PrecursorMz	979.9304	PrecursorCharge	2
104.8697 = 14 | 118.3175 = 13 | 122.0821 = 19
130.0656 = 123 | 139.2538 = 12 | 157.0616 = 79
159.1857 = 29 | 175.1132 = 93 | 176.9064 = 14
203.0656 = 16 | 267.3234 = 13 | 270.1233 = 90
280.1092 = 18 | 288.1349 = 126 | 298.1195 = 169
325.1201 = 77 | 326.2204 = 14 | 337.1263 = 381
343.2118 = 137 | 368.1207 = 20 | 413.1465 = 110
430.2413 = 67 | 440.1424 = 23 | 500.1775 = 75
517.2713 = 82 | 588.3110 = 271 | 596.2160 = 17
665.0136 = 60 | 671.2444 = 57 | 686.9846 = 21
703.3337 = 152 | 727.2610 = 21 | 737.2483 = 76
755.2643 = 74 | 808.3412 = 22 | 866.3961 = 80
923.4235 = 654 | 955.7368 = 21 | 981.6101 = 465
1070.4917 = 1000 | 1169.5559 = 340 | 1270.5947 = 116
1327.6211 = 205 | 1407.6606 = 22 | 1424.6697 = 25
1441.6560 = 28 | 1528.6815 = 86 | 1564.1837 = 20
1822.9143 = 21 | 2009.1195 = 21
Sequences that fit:
- EWDSNGTVFGYDASSPAR (0.99)
Monoisotopic mass: 1957.8442 Da
Intensity explained: 67%
Bonds covered: 13 of 17
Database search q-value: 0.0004
Precursor neutral mass: 1957.846 Da
Stretches of unproven order: E1-D3, P16-R18
Labelled peaks:
104.8697 = 14 unknown | 118.3175 = 13 unknown | 122.0821 = 19 unknown
130.0656 = 123 unknown | 139.2538 = 12 unknown | 157.0616 = 79 unknown
159.1857 = 29 unknown | 175.1132 = 93 unknown | 176.9064 = 14 unknown
203.0656 = 16 internal-DS | 267.3234 = 13 unknown | 270.1233 = 90 unknown
280.1092 = 18 unknown | 288.1349 = 126 a2 | 298.1195 = 169 b2-H2O
325.1201 = 77 unknown | 326.2204 = 14 unknown | 337.1263 = 381 unknown
343.2118 = 137 y3 | 368.1207 = 20 unknown | 413.1465 = 110 b3-H2O
430.2413 = 67 y4 | 440.1424 = 23 unknown | 500.1775 = 75 b4-H2O
517.2713 = 82 y5 | 588.3110 = 271 y6 | 596.2160 = 17 unknown
665.0136 = 60 unknown | 671.2444 = 57 b6-H2O | 686.9846 = 21 unknown
703.3337 = 152 y7 | 727.2610 = 21 unknown | 737.2483 = 76 unknown
755.2643 = 74 unknown | 808.3412 = 22 unknown | 866.3961 = 80 y8
923.4235 = 654 y9 | 955.7368 = 21 unknown | 981.6101 = 465 unknown
1070.4917 = 1000 y10 | 1169.5559 = 340 y11 | 1270.5947 = 116 y12
1327.6211 = 205 y13 | 1407.6606 = 22 unknown | 1424.6697 = 25 y14-NH3
1441.6560 = 28 y14 | 1528.6815 = 86 y15 | 1564.1837 = 20 unknown
1822.9143 = 21 unknown | 2009.1195 = 21 unknown

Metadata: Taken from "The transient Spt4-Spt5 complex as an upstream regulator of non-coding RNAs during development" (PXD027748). Species sampled: Paramecium tetraurelia. Conditions of this sample: material: whole-cell extract; time: beginning of sexual cycle (meiosis); medium: WGP medium, then starved; extract: anti-FLAG immunoprecipitate. The digestion used trypsin. Acquired on Q Exactive.